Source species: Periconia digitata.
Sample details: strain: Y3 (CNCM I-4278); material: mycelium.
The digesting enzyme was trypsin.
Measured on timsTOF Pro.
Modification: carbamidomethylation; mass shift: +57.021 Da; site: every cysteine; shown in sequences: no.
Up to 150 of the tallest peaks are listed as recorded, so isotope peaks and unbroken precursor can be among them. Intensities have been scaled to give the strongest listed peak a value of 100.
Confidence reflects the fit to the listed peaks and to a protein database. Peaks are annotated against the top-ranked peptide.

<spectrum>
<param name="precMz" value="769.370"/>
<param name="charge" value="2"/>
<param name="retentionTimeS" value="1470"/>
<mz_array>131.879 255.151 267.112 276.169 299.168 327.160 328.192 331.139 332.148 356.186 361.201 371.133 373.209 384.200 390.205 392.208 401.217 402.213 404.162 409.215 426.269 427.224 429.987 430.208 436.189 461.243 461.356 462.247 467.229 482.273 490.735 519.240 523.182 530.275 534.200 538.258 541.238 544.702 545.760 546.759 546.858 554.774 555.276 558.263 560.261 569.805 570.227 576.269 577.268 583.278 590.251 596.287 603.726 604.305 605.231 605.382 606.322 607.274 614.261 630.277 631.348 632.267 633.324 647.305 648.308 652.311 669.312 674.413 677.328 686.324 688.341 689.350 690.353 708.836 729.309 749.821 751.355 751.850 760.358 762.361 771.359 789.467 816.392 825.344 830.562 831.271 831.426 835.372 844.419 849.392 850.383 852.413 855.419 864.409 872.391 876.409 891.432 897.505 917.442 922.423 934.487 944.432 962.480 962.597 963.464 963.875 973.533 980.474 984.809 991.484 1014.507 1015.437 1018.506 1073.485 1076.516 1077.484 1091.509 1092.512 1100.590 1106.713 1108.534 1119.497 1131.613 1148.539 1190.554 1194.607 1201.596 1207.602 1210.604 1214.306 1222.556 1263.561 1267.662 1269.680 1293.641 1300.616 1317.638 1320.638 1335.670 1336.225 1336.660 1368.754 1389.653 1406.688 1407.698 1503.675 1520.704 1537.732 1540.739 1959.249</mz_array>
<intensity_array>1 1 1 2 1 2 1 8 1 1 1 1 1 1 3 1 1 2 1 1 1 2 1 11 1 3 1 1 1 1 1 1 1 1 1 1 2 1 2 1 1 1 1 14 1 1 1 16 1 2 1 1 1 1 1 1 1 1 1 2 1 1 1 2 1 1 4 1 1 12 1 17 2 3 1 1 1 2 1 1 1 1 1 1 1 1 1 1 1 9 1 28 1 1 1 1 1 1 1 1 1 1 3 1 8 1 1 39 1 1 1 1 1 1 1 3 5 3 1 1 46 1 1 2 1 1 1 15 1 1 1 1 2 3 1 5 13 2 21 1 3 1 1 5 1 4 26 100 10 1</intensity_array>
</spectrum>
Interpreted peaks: 276.169 (y2 +TR) | 390.205 (y3 +N) | 461.243 (y4 +A) | 576.269 (y5 +D) | 689.350 (y6 +L) | 852.413 (y7 +Y) | 980.474 (y8 +Q) | 490.735 (y8++) | 1108.534 (y9 +Q) | 554.774 (y9++) | 1207.602 (y10 +V) | 604.305 (y10++) | 1335.670 (y11 +Q) | 1406.688 (y12 +A) | 331.139 (b3 +MAQ) | 430.208 (b4 +V) | 558.263 (b5 +Q) | 686.324 (b6 +Q) | 849.392 (b7 +Y) | 962.480 (b8 +L) | 1077.484 (b9 +D) | 1148.539 (b10 +A) | 835.372 (y7-NH3) | 963.464 (y8-NH3) | 1091.509 (y9-NH3) | 545.760 (y9-H2O++) | 1190.554 (y10-NH3) | 1317.638 (y11-H2O) | 1389.653 (y12-NH3) | 541.238 (b5-NH3) | 669.312 (b6-NH3) | 402.213 (a4) | 530.275 (a5) | 760.358 (precursor-H2O++) | 1537.732 (precursor) | 299.168 (internal AQV) | 427.224 (internal AQVQ) | 462.247 (y4 13C) | 577.268 (y5 13C) | 690.353 (y6 13C) | 1092.512 (y9-NH3 13C) | 1407.698 (y12 13C)
Hits: {"MAQVQQYLDANTR": "secure"}
Chemical formula: C64H104N20O22S
Calculated monoisotopic mass: 1536.7355 Da
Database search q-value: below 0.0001
Protein: BAR domain-containing protein (PDIGIT_LOCUS6336, A0A9W4UFD5)
Residues: 221-233
Organism: Periconia digitata
Precursor neutral mass: 1536.725 Da
Stretches of unproven order: T12-R13